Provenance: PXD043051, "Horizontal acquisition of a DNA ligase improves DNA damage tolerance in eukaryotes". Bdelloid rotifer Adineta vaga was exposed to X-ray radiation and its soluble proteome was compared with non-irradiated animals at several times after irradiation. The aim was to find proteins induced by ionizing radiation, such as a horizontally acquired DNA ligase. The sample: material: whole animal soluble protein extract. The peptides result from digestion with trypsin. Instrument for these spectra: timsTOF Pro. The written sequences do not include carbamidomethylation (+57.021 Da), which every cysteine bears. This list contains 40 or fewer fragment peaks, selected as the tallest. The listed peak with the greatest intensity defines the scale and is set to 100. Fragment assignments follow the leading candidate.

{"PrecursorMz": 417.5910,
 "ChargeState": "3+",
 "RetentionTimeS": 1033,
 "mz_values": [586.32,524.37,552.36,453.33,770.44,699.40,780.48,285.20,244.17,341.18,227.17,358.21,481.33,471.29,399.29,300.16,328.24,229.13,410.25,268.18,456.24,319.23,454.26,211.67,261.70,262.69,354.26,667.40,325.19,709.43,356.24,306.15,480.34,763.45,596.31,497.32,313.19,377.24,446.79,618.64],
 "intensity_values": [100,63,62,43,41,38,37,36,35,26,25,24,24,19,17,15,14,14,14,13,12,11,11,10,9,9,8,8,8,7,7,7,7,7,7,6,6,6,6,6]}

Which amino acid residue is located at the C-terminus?
Lysine, symbol K.

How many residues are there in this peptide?
It has 11 residues.

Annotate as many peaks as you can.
[(244.17, "y2"), (358.21, "y3"), (471.29, "y4"), (586.32, "y5"), (699.40, "y6"), (770.44, "y7"), (285.20, "b2"), (481.33, "b4"), (552.36, "b5"), (780.48, "b7"), (341.18, "y3-17"), (454.26, "y4-17"), (268.18, "b2-17"), (763.45, "b7-17"), (354.26, "a3"), (453.33, "a4"), (524.37, "a5"), (300.16, "int AID")]

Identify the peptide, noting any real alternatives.
RKPVAIDLNPK (confidence 99%)

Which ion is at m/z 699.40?
m/z 699.40, ion y6, the last 6 residues (IDLNPK), charge 1+.

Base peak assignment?
The peak at m/z 586.32 comes from y5, that is, the last 5 residues (DLNPK), charge 1+.

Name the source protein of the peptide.
Dynein beta chain, ciliary (EDS130_LOCUS5098, A0A813T3S5, Adineta ricciae), residues 2191 to 2201 (shared; other genes: 8).